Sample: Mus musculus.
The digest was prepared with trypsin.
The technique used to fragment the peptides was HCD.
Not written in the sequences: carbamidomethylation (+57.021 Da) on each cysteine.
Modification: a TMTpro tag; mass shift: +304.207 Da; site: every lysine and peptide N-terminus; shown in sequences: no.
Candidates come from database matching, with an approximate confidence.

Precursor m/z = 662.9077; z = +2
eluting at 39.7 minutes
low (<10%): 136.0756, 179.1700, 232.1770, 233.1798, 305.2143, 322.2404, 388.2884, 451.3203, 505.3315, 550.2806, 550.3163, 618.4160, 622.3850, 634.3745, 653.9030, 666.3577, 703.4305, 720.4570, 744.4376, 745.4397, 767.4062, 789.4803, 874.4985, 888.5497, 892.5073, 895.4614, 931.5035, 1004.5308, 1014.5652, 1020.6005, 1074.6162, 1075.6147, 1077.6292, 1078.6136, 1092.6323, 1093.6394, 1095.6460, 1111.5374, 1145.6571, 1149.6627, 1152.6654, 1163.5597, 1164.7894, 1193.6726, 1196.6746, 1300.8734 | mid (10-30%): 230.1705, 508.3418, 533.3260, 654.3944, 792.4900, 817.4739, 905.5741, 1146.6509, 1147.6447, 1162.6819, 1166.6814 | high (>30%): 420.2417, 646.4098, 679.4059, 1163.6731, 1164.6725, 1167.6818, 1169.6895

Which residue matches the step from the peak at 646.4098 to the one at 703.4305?
Between the peaks lies a gap of 57.0207, matching glycine (G), for which the residue mass is 57.0215.

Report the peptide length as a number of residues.
Residue count: 7.

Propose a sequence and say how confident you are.
- DLLGNGK	very strong, 99%

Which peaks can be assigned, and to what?
305.2143: whole tag; 420.2417: b1; 451.3203: y1; 505.3315: a2; 508.3418: y2; 533.3260: b2; 618.4160: a3; 622.3850: y3; 646.4098: b3; 653.9030: precursor-H2O²⁺; 654.3944: precursor-NH3²⁺; 679.4059: y4; 703.4305: b4; 789.4803: a5; 792.4900: y5; 817.4739: b5; 874.4985: b6; 888.5497: y6-NH3; 905.5741: y6